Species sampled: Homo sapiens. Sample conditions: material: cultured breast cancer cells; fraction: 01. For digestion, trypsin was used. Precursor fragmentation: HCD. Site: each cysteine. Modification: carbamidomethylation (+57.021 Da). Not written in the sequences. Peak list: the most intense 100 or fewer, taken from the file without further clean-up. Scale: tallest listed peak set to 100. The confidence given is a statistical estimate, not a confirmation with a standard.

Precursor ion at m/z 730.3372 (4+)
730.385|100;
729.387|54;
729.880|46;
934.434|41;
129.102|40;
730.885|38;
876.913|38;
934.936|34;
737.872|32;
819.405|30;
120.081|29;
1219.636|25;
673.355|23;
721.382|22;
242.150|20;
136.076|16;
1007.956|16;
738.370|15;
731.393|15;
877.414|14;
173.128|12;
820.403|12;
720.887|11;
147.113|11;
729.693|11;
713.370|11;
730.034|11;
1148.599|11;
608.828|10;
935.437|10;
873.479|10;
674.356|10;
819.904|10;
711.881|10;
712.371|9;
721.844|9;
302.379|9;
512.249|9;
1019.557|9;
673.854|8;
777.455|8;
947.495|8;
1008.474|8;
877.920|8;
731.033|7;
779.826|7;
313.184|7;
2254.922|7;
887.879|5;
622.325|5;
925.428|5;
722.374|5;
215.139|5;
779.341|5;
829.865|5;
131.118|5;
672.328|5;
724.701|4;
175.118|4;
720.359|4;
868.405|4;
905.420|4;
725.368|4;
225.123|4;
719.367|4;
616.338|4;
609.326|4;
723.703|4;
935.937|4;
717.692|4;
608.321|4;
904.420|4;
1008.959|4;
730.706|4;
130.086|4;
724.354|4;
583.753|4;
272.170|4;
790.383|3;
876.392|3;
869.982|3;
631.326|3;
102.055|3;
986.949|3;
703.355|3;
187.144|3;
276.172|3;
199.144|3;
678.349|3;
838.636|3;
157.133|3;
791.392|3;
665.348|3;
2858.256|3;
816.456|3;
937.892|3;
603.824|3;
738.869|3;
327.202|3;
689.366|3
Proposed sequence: FKGPGDTSNFDDYEEEEIRVSINEK
Match confidence: confident
PTMs: none; Chemical formula: C126H188N32O48; Calculated mass: 2917.3254 Da; Precursor error: -1.9 ppm; Backbone bonds with an ion: 11 of 24; Protein: cAMP-dependent protein kinase catalytic subunit alpha (PRKACA, P17612); Species: Homo sapiens; Order not shown by the fragments: F1-K2, G3-T7, E16-E24
Fragment matches: y(1) +K = 147.11 | y(10)(2+) = 608.83 | y(11)(2+) +E = 673.36 | y(12)(2+) +E = 737.87 | y(13)(2+) +Y = 819.41 | y(14)(2+) +D = 876.91 | y(15)(2+) +D = 934.43 | y(16)(2+) +F = 1007.96 | b(2) +FK = 276.17 | b(7) = 703.36 | b(8) +S = 790.38 | b(9) +N = 904.42 | b(11)(2+) +FD = 583.75 | y(1)-H2O = 129.10 | y(1)-NH3 = 130.09 | y(14)-NH3(2+) = 868.41 | y(15)-H2O(2+) = 925.43 | Imm-E = 102.06 | Imm-F = 120.08 | Imm-Y = 136.08 | y(10)(2+) iso1 = 609.33 | y(11)(2+) iso1 = 673.85 | y(11)(2+) iso2 = 674.36 | y(12)(2+) iso1 = 738.37 | y(12)(2+) iso2 = 738.87 | b(8) iso1 = 791.39 | y(13)(2+) iso1 = 819.90 | y(13)(2+) iso2 = 820.40 | y(14)(2+) iso1 = 877.41 | y(14)(2+) iso2 = 877.92 | b(9) iso1 = 905.42 | y(15)(2+) iso1 = 934.94 | y(15)(2+) iso2 = 935.44 | y(15)(2+) iso3 = 935.94